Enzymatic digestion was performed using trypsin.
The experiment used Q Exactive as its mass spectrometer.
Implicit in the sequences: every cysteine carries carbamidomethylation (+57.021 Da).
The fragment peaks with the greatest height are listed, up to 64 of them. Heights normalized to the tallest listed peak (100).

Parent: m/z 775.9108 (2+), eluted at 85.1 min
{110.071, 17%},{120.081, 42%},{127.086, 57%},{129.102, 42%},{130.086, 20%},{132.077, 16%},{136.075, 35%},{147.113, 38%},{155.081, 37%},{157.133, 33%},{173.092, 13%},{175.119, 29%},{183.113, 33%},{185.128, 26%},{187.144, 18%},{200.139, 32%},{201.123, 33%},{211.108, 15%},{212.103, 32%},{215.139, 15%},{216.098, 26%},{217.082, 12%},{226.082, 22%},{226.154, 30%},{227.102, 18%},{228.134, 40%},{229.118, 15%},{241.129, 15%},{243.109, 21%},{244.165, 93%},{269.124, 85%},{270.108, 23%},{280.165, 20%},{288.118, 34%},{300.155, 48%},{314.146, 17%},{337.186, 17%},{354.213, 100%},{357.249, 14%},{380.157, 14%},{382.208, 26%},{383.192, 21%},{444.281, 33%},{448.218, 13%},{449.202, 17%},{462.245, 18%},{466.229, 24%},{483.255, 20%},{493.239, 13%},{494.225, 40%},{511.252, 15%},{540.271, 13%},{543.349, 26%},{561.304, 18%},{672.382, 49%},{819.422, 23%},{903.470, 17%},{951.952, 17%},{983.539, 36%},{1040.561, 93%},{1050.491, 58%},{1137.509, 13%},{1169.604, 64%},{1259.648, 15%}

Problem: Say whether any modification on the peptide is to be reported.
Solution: No modifications to list.

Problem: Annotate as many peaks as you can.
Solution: 147.113 [y1 +K], 244.165 [y2 +P], 357.249 [y3 +L], 444.281 [y4 +S], 543.349 [y5 +V], 983.539 [y9], 1040.561 [y10 +G], 1169.604 [y11 +E], 155.081 [b2 +GP], 269.124 [b3 +N], 382.208 [b4 +I], 511.252 [b5 +E], 129.102 [y1-H2O], 130.086 [y1-NH3], 226.154 [y2-H2O], 493.239 [b5-H2O], 494.225 [b5-NH3], 127.086 [a2], 241.129 [a3], 354.213 [a4], 483.255 [a5], 300.155 [internal IEG], 383.192 [internal GPEV]

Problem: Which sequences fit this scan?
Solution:
1) GPNIEGPEVDVSLPK: 0.90

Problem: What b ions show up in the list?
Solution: b2, b3, b4 and b5.

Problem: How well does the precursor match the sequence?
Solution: The computed m/z is 775.9067; the error is therefore +5.3 ppm.